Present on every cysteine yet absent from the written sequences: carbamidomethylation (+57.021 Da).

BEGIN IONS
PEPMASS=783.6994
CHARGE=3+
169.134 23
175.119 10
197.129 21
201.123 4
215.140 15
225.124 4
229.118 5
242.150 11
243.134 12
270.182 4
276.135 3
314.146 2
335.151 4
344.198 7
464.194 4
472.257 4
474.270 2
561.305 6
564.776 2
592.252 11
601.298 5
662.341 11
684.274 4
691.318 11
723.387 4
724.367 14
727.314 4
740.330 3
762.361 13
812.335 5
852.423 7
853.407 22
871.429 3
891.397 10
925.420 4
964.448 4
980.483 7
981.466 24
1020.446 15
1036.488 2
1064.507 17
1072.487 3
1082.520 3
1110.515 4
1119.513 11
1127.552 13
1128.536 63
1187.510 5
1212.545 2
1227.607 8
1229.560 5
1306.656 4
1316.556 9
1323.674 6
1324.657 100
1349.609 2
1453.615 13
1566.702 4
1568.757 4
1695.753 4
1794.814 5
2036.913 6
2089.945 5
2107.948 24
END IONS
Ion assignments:
m/z 175.119: y_1
m/z 684.274: y_5
m/z 812.335: y_6
m/z 925.420: y_7
m/z 1072.487: y_8
m/z 1187.510: y_9
m/z 1316.556: y_10
m/z 1453.615: y_11
m/z 727.314: y_11^2+
m/z 1566.702: y_12
m/z 1695.753: y_13
m/z 1794.814: y_14
m/z 2036.913: y_16
m/z 2107.948: y_17
m/z 242.150: b_2
m/z 2089.945: y_17-H2O
m/z 225.124: b_2-NH3
Ranked matches:
1. LQANQVEIHEDFIQSCFDR [99%]
Calculated mass: 2348.0855 Da
Share of listed intensity explained: 18%
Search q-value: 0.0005
Protein's organism: Danio rerio

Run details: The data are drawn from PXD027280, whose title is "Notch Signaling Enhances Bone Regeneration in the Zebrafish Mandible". Source organism: Danio rerio. Sample conditions: material: regenerating mandible tissue. The protein sample was treated with trypsin for digestion. Measured on Q Exactive HF. The software merged each recognised isotope cluster into one peak at charge 1.